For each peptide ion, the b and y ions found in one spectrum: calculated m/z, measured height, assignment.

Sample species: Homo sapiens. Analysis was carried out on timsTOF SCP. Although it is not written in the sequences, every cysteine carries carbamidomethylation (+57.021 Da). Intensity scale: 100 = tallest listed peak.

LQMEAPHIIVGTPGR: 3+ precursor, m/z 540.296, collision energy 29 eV
242.15 27 b2
329.19 34 y3
373.19 39 b3
404.19 44 b7++
430.24 21 y4
475.28 38 y9++
487.26 75 y5
502.23 39 b4
523.81 60 y10++
559.33 48 y11++
586.33 63 y6
623.85 45 y12++
670.32 18 b6
689.37 100 y13++
699.41 77 y7
753.40 23 y14++
807.38 38 b7
812.50 24 y8
920.47 12 b8
949.56 28 y9
1046.61 13 y10

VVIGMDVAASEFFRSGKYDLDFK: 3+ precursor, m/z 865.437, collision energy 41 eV
294.18 68 y2
312.23 100 b3
369.25 60 b4
500.29 62 b5
522.29 46 y4
615.32 48 b6
637.32 44 y5
714.39 50 b7
785.42 12 b8
800.38 92 y6
905.44 65 y15++
940.96 59 y16++
943.49 64 b10
990.50 51 y17++
1048.01 31 y18++
1093.55 76 b20++
1113.53 60 y19++
1142.04 49 y20++
1198.58 86 y21++
1224.60 46 b22++

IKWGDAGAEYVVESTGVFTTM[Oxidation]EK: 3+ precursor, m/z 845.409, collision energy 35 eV
242.19 34 b2
276.16 31 y2
423.19 38 y3
428.27 59 b3
436.22 47 y7++
464.73 53 y8++
464.73 4 b9++
485.29 24 b4
515.25 48 y9++
524.24 75 y4
546.26 39 b10++
558.77 43 y10++
595.80 51 b11++
600.31 31 b5
623.29 35 y11++
625.29 91 y5
645.33 48 b12++
671.35 33 b6
672.82 37 y12++
709.85 32 b13++
728.37 45 b7
753.37 77 b14++
772.35 92 y6
799.41 14 b8
803.89 24 b15++
832.40 40 b16++
871.42 32 y7
881.94 39 b17++
928.44 100 y8
928.45 59 b9
955.47 43 b18++
967.96 42 y18++
1029.49 43 y9
1091.52 33 b10
1116.52 24 y10
1147.02 36 y21++
1190.58 27 b11
1245.57 27 y11
1289.65 35 b12
1344.64 16 y12

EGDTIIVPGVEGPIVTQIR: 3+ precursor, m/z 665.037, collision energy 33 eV
416.26 79 y3
442.27 100 y8++
517.31 17 y4
616.38 69 y5
629.31 25 b6
633.36 97 y12++
728.38 41 b7
729.46 14 y6
826.51 55 y7
883.54 47 y8
981.53 40 b10
1012.58 82 y9

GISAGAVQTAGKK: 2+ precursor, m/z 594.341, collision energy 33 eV
332.23 66 y3
386.20 11 b5
403.27 34 y4
457.24 52 b6
504.31 36 y5
632.37 38 y6
684.37 57 b8
731.44 47 y7
802.48 48 y8
859.50 100 y9
930.54 21 y10
1017.57 48 y11

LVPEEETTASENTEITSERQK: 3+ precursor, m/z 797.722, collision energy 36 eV
647.35 39 y5
746.87 75 y13++
748.39 45 y6
797.39 100 y14++
847.91 68 y15++
861.48 13 y7
976.96 49 y17++
1090.00 44 y19++

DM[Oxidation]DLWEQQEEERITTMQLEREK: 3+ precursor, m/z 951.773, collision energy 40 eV
378.10 55 b3
432.26 36 y3
491.18 100 b4
677.26 31 b5
802.44 58 y6
803.33 15 b12++
806.30 37 b6
910.39 31 b14++
933.48 16 y7
1026.44 31 b16++
1089.03 62 y17++
1090.47 53 b17++
1182.07 35 y18++

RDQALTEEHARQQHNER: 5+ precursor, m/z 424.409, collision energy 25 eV
272.14 51 b2
400.19 40 b3
406.19 100 y6++
418.20 54 y3
471.23 30 b4
472.23 45 b8++
484.24 46 y7++
519.76 56 y8++
584.32 15 b5
588.29 5 y9++
717.34 50 y11++
767.86 40 y12++

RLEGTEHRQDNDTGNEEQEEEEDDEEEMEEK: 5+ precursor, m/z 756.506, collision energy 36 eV
276.16 60 y2
333.14 56 y5++
405.20 91 y3
536.24 42 y4
611.80 66 b10++
665.28 54 y5
668.82 58 b11++
686.35 22 b6
706.26 45 y11++
726.33 100 b12++
770.78 52 y12++
776.86 62 b13++
794.32 49 y6
805.37 61 b14++
823.41 36 b7
862.39 56 b15++
923.37 6 y7
926.91 75 b16++
979.51 43 b8
991.43 45 b17++
1028.37 39 y16++
1038.39 44 y8
1055.46 83 b18++
1119.98 37 b19++
1153.42 11 y9
1164.43 20 y19++
1184.51 36 b20++
1222.59 35 b10
1411.51 24 y11
1540.55 22 y12

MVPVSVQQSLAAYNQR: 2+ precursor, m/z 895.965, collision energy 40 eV
231.12 15 b2
303.18 33 y2
328.17 57 b3
417.22 44 y3
427.24 56 b4
514.27 27 b5
580.28 13 y4
613.34 33 b6
651.32 33 y5
722.36 100 y6
741.40 31 b7
835.44 33 y7
869.45 49 b8
922.47 53 y8
956.49 33 b9
1050.53 29 y9
1069.57 21 b10
1140.61 33 b11
1178.59 61 y10
1211.65 12 b12
1277.66 31 y11
1364.69 23 y12
1374.71 20 b13

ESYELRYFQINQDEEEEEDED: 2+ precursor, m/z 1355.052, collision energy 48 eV
378.11 72 y3
507.16 100 y4
636.20 53 y5
765.24 61 y6
778.37 58 b6
1088.50 83 b8
1216.56 96 b9
1329.65 69 b10
1380.46 44 y11

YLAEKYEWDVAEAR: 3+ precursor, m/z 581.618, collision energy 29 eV
246.16 17 y2
273.16 43 y5++
277.15 35 b2
303.17 23 b5++
375.20 37 y3
446.24 100 y4
542.26 2 b8++
545.30 17 y5
599.77 28 b9++
605.33 21 b5
633.81 33 y10++
660.33 33 y6
698.33 28 y11++
733.85 42 y12++
749.35 29 b12++
790.39 48 y13++
846.41 24 y7
897.44 47 b7
975.45 11 y8
1198.54 5 b9

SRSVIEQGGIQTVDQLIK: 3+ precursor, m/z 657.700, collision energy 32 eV
260.20 67 y2
358.22 100 y6++
430.24 14 b4
501.34 99 y4
543.32 38 b5
578.31 45 b11++
616.37 71 y5
650.37 68 y12++
672.37 42 b6
715.43 54 y6
800.43 44 b7
816.48 53 y7
856.45 86 b16++
857.45 54 b8
914.47 45 b9
944.54 35 y8
1027.55 44 b10
1057.63 50 y9
1171.67 14 y11